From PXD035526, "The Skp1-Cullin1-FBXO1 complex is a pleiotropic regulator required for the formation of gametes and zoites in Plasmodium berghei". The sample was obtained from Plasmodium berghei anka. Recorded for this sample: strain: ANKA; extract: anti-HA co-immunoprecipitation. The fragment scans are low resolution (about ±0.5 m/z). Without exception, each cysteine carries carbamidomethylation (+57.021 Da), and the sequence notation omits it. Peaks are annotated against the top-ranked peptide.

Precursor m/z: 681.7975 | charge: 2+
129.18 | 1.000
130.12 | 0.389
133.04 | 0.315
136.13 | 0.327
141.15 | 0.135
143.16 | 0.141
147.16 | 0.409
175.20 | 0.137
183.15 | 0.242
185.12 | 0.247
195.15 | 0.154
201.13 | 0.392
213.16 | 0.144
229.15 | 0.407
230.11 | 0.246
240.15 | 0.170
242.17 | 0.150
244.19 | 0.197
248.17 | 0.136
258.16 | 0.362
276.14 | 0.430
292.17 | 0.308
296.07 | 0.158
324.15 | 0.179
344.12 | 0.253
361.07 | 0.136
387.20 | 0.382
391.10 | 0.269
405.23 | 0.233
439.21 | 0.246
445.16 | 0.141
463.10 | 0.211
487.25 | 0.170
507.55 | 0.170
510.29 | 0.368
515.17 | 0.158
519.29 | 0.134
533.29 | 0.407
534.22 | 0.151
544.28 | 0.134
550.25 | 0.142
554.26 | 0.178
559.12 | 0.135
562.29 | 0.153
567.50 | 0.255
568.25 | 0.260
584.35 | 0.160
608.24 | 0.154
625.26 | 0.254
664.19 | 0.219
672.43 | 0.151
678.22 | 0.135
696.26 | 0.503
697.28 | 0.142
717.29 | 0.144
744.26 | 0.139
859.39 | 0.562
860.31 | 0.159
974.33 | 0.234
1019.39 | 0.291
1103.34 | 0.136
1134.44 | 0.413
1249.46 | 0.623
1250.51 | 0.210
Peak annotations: 136.13 imm. Y, 147.16 y1, 201.13 a2, 229.15 b2, 258.16 y2-H2O, 276.14 y2, 344.12 b3, 387.20 y3-H2O, 405.23 y3, 510.29 y7(2+), 533.29 y4, 534.22 y4 isotope, 544.28 b8(2+), 625.26 y9(2+), 696.26 y5, 697.28 y5 isotope, 859.39 y6, 860.31 y6 isotope, 1019.39 y7, 1134.44 y8, 1249.46 y9, 1250.51 y9 isotope
Likeliest peptide: IDDCYYKEEK (prob. 0.99)
Calculated monoisotopic mass: 1361.5809 Da
Precursor error: -0.4 ppm
Intensity explained: 46%
Neutral mass: 1361.580 Da
Order not shown by the fragments: none